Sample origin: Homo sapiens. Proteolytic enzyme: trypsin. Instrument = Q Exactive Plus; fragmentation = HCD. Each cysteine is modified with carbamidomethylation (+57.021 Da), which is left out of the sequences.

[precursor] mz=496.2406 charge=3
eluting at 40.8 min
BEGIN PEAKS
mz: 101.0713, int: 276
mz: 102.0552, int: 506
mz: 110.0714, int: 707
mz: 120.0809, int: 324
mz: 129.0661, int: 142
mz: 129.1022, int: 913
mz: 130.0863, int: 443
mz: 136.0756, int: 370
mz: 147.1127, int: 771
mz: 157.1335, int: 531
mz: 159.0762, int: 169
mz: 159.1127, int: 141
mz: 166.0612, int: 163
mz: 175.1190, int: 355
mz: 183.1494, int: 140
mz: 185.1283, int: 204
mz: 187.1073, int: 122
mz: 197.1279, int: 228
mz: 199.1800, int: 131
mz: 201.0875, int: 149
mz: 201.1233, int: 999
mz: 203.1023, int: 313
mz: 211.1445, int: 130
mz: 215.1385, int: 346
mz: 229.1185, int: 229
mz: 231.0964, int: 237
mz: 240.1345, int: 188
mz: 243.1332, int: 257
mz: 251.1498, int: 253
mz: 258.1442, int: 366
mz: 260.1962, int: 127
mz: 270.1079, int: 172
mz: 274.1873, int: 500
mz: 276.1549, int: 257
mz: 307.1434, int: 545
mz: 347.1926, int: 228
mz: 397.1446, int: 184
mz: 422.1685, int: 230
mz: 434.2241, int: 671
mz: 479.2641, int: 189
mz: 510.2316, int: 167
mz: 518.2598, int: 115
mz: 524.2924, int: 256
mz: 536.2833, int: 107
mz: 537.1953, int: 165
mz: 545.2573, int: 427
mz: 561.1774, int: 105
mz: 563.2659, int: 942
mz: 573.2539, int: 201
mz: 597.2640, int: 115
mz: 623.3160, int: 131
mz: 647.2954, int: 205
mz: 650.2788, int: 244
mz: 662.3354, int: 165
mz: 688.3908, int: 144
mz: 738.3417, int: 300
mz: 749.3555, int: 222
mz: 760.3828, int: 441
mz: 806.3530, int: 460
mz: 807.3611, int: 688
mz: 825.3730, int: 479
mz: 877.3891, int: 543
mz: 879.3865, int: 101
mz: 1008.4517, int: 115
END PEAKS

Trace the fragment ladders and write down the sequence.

Taking the precursor at m/z 496.2406 with its charge of 3+, we get a neutral mass of 1485.700 Da.

The y ladder begins at 19.018 (water plus a proton) and is read from the C-terminus:
y1 147.1127: +128.0949 = K
y2 276.1549: +129.0422 = E
y3 347.1926: +71.0377 = A
y4 434.2241: +87.0315 = S
y5 563.2659: +129.0418 = E
y6 662.3354: +99.0695 = V
y? 1008.4517: +346.1163 = a gap that may be C(+57.02) + W (this step gives no order)
MH+ exceeds the last y ion by 478.26, corresponding to residues not identified by this step

b ladder from the N-terminus, baseline proton = 1.007:
b2 229.1185: +228.1112 = a gap that may be D + L/I, or E + V, or M + P (this step gives no order)
b4 479.2641: +250.1456 = a gap that may be H + L/I (this step gives no order)
b5 536.2833: +57.0192 = G
b6 623.3160: +87.0327 = S
b7 738.3417: +115.0257 = D
b8 825.3730: +87.0313 = S

Reading, N- to C-terminus: [gap 228.1112][gap 250.1456]GSDSVESAEK (unresolved stretches are given as masses).

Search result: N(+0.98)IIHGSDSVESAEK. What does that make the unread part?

Gap 228.1112 -> N(+0.98)I (228.111)
Gap 250.1456 -> IH (250.143)
Peptide mass: 1485.695 Da (calculated).

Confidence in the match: 98%
Identified fragments: 201.12: a2; 563.27: y5; 129.10: y1-H2O; 147.11: y1; 110.07: imm. H; 807.36: b8-H2O; 434.22: y4; 102.06: imm. E; 825.37: b8; 130.09: y1-NH3; 545.26: y5-H2O; 258.14: y2-H2O; 738.34: b7; 276.15: y2; 251.15: IH internal; 229.12: b2; 347.19: y3; 573.25: y11(2+); 479.26: b4; 240.13: b4(2+); 397.14: HGSD internal; 159.08: SA internal; 662.34: y6; 201.09: AE internal; 159.11: SV-CO internal; 623.32: b6; 187.11: SV internal; 1008.45: y10; 536.28: b5